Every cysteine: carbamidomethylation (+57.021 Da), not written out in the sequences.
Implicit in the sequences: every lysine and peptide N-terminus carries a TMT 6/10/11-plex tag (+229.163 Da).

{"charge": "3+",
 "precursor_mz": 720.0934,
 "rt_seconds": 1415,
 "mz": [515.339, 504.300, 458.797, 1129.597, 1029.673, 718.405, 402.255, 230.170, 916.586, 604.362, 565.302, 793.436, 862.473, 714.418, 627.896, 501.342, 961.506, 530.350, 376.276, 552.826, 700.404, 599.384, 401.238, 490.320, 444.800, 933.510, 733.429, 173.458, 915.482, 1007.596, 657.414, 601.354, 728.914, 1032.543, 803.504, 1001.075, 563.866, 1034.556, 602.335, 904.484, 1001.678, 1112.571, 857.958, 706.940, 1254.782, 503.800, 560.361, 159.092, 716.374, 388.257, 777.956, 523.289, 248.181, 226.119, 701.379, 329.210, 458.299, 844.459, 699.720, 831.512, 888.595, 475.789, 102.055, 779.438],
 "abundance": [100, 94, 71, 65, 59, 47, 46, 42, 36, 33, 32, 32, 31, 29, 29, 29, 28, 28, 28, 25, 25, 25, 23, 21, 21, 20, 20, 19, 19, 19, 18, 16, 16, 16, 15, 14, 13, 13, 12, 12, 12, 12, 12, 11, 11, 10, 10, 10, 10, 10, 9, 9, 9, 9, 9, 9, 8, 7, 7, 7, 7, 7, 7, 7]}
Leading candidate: KSELLPAGWNNNK
Posterior probability: 99%
PTMs: only the fixed ones | Monoisotopic mass: 2157.2515 Da | Precursor error: +3.2 ppm | Share of listed intensity explained: 57% | From protein: Proteasome inhibitor PI31 subunit (PSMF1, Q92530) | Organism: Homo sapiens | Order taken from the database: K1-E3
Identified fragments: {"376.28": "y1 +K", "490.32": "y2 +N", "604.36": "y3 +N", "718.41": "y4 +N", "904.48": "y5 +W", "961.51": "y6 +G", "1032.54": "y7 +A", "1129.60": "y8 +P", "565.30": "y8(2+)", "803.50": "b3 +KSE", "402.26": "b3(2+)", "916.59": "b4 +L", "458.80": "b4(2+)", "1029.67": "b5 +L", "515.34": "b5(2+)", "563.87": "b6(2+) +P", "599.38": "b7(2+) +A", "1254.78": "b8 +G", "627.90": "b8(2+)", "777.96": "b10(2+) +WN", "701.38": "y4-NH3", "1112.57": "y8-NH3", "888.60": "a4", "1001.68": "a5", "714.42": "p-NH3(3+)", "226.12": "internal PAG", "102.06": "imm E", "159.09": "imm W", "230.17": "intact tag"}

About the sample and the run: The biological material was derived from Homo sapiens. Sample details: material: sperm from semen; clinical group: normal. enzyme=trypsin. Peptides were fragmented with HCD and the spectra were recorded on Orbitrap Fusion.